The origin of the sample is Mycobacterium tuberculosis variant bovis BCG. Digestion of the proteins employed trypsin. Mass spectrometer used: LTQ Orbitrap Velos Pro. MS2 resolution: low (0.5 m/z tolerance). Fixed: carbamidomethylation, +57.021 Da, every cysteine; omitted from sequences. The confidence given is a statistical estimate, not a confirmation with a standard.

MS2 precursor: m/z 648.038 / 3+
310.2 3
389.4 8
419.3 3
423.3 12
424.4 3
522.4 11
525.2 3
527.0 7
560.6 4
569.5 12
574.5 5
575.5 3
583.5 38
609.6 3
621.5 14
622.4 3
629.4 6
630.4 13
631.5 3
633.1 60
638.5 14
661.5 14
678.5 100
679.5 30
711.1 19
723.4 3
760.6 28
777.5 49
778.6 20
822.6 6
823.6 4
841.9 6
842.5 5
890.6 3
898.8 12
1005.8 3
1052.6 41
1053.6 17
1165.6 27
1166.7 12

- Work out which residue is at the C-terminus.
  K, that is, lysine.

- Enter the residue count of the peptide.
  It has 18 residues.

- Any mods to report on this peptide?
  No.

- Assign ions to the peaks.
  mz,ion
423.3,y3
522.4,y4
621.5,y5
678.5,y6
777.5,y7
389.4,y7 2+
890.6,y8
1005.8,y9
310.2,b3
609.6,b6
723.4,b7
822.6,b8
1052.6,b10
527.0,b10 2+
1165.6,b11
583.5,b11 2+
633.1,b12 2+
711.1,b14 2+
898.8,b17 2+
574.5,b11-H2O 2+
661.5,b13 2+ or y6-NH3
760.6,y14 2+ or b15 2+
424.4,y3 13C
622.4,y5 13C
679.5,y6 13C
778.6,y7 13C
823.6,b8 13C
1053.6,b10 13C
1166.7,b11 13C

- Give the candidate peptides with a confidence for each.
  {"IPVIGENVDDIVGVVYLK": 0.99}

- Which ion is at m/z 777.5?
  Peak m/z 777.5 -> y7: the last 7 residues (VGVVYLK), charge 1+.

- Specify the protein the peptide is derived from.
  UPF0053 protein Rv2366c (Rv2366c, P9WFP1), residues 234 to 251.

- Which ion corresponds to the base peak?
  Identity of m/z 678.5: y6 - the last 6 residues (GVVYLK), charge 1+.